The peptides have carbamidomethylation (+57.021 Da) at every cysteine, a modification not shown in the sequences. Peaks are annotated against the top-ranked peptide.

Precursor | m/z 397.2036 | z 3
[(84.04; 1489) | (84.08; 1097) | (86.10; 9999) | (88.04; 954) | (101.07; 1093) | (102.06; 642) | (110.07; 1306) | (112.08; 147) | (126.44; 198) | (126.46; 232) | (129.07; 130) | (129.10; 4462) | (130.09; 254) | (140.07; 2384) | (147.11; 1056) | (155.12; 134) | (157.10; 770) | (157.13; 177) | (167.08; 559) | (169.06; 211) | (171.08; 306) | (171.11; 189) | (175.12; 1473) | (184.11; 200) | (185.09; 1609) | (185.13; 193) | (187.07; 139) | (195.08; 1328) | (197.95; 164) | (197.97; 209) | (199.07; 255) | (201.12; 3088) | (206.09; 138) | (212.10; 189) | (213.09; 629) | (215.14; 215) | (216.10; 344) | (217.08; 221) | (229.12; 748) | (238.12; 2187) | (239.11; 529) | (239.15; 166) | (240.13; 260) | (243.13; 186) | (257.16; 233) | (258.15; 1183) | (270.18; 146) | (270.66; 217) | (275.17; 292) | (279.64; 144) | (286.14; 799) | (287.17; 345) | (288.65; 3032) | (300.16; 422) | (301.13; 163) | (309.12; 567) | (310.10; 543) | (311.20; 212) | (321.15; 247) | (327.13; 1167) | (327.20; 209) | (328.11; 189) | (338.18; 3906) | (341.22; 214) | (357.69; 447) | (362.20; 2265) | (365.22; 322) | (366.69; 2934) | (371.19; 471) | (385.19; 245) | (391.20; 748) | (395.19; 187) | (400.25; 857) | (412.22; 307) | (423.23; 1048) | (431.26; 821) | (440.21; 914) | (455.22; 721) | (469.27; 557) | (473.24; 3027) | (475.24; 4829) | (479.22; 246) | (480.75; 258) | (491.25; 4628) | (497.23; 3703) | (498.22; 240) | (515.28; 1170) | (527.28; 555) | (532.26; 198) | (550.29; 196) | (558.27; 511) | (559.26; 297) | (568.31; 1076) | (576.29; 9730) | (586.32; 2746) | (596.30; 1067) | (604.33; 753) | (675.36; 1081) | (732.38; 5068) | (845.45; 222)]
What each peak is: Imm-L/I at 86.10, y4 at 576.29, y6 at 732.38, y3 at 475.24, internal-GV-CO at 129.10, y2 at 338.18, b5-H2O at 497.23, internal-VT at 201.12, y4++ at 288.65, y6++ at 366.69, y3++ at 238.12, y1 at 175.12, Imm-H at 110.07, internal-GVT at 258.15, b3-H2O at 327.13, a1 at 101.07, y5 at 675.36, b6-H2O at 596.30, y7++ at 423.23, Imm-D at 88.04, b4-H2O at 440.21, internal-DLG at 286.14, internal-GV at 157.10, internal-DL at 229.12, precursor-H2O+++ at 391.20, b2-NH3 at 213.09, internal-TH at 239.11, y4-H2O at 558.27, y6-H2O++ at 357.69, y4-NH3 at 559.26, internal-GVT-H2O at 240.13, y8++ at 480.75, internal-TD-H2O at 199.07, y2-NH3 at 321.15, b5-NH3 at 498.22, y7 at 845.45, internal-TD at 217.08, internal-LG at 171.11, b2-H2O at 212.10, b3-NH3 at 328.11, internal-HY at 301.13, internal-LGV at 270.18, y4-H2O++ at 279.64
Putative peptide: QTDLGVTHYR
P(correct): 0.99
PTMs: none | Molecular formula: C51H80N16O17 | Calculated mass: 1188.5887 Da | Mass error: +0.2 ppm | Bonds covered: 8 of 9 | Protein: MPN domain-containing protein (SMACR_02111, A0A8S8ZKF6) | Residues: 1383-1392 | Neutral mass: 1188.589 Da | Residues the ladder does not order: Q1-T2

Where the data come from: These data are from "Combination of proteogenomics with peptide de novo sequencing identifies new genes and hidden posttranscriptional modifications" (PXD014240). Taxon: Sordaria macrospora. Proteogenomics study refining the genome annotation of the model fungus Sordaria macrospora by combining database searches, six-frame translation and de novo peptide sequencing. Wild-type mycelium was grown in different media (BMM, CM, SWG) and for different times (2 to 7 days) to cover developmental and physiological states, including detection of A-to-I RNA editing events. Conditions of this sample: strain: R19027 (wild type); genotype: wild type; genome: PRJNA391581; material: mycelium; time: 7 days; medium: BMM liquid medium; method: trypsin digestion, pH 8. The proteins underwent trypsin digestion.